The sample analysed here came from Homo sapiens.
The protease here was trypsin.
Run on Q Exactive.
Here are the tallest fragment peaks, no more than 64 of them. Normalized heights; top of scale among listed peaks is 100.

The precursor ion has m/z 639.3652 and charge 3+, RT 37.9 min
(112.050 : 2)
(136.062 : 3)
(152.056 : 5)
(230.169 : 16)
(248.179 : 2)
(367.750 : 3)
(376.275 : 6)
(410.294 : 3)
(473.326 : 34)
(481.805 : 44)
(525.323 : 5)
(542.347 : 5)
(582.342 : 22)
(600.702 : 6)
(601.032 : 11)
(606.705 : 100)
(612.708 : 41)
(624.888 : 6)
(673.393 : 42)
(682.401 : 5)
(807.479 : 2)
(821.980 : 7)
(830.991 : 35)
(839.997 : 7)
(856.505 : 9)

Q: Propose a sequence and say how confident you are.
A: (tmt)-FK(tmt)IDSNIS(ph)PK(tmt) (99%)

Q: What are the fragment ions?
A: 230.17 intact tag, 367.75 b2^2, 376.28 y1, 473.33 y2, 481.81 b4^2, 525.32 b5^2, 542.35 y3-H3PO4, 582.34 b6^2, 606.71 prec-H3PO4^3, 673.39 b8-H3PO4^2, 856.51 y6-H3PO4

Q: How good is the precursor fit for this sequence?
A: Since the calculated m/z is 639.3669, the error works out to -2.6 ppm.

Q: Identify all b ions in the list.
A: b2, b4, b5 and b6.